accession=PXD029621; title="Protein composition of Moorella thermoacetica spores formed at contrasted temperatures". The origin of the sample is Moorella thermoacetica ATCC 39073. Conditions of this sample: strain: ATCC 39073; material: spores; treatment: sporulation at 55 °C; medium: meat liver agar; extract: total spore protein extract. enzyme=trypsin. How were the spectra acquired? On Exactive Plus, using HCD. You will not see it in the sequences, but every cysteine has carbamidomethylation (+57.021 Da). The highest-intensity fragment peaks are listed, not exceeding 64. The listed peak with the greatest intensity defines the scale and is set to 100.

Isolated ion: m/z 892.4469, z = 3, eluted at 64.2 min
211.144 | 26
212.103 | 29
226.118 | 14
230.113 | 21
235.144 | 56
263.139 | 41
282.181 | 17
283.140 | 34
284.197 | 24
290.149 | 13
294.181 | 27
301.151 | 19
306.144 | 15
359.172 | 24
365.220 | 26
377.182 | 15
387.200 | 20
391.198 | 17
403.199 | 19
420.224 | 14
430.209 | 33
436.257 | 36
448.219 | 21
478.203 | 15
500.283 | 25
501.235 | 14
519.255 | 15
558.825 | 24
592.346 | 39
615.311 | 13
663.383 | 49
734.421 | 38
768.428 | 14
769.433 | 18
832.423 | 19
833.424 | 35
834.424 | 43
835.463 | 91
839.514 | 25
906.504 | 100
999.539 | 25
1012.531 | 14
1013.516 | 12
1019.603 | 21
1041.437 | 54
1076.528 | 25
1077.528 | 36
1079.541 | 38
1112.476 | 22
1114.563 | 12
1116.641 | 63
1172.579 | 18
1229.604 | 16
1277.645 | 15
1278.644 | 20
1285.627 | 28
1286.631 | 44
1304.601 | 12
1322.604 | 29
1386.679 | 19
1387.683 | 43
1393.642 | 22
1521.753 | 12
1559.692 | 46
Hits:
  AASAFAPGDHASTFGGNPLATAAGVAAFK	confident
Modified residues: none
Molecular formula: C120H179N33O37
Matched intensity: 49%
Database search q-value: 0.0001
Neutral mass: 2674.319 Da
Residues whose order the peaks leave open: A1-S3, P7-N17, P18-L19, G24-V25, F28-K29
Peak labels:
906.50 y_10
835.46 y_9
1116.64 y_12
663.38 y_7
1559.69 b_17
592.35 y_6
734.42 y_8
436.26 y_4
283.14 b_4-H2O
430.21 b_5-H2O
212.10 b_3-H2O
294.18 y_2
365.22 y_3
211.14 internal PL
558.83 y_12²⁺
230.11 b_3
448.22 b_5
387.20 internal AFAP
301.15 b_4
282.18 internal PLA
377.18 internal ASAF
478.20 internal PGDHA
519.26 b_6
306.14 internal SAF
420.22 a_5
226.12 internal APG
290.15 internal AFA
1114.56 y_24²⁺